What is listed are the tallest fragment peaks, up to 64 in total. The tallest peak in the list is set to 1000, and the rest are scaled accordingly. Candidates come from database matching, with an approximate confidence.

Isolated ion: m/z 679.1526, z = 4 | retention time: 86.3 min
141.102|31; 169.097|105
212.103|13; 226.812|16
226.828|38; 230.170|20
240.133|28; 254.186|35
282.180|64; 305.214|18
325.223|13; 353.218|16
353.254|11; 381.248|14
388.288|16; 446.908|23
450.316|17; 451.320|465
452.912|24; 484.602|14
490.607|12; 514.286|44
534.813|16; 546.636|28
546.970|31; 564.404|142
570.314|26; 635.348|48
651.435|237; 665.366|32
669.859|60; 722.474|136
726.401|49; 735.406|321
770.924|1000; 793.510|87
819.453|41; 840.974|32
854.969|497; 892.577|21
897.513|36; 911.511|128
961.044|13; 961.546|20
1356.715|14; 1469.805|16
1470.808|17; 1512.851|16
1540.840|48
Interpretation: (+304.21)-SRPYLFSNSLAPAIVAASIK(+304.21) 50%; alternatively (+304.21)-SRPYLFSNSLAPAIVAASLK(+304.21) 50%
The sequence fits with Ile and with Leu.
Measured neutral mass: 2712.581 Da
What each peak is for the leading candidate:
ion	m/z
internal AP-CO	141.102
internal AP	169.097
internal APA	240.133
internal LAP	282.180
whole tag	305.214
internal LAPA	353.218
internal PAIV	381.248
y1	451.320
b6++	534.813
y2	564.404
b8++	635.348
y3	651.435
b9-H2O++	669.859
y4	722.474
b10-H2O++	726.401
b10++	735.406
b11++	770.924
y5	793.510
b12++	819.453
b13++	854.969
y6	892.577
b14++	911.511
b15++	961.044
b15++ iso1	961.546
b9	1356.715
b10	1469.805
b10 iso1	1470.808
a11	1512.851
b11	1540.840

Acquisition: Proteolytic enzyme: trypsin. Source instrument: Orbitrap Fusion Lumos.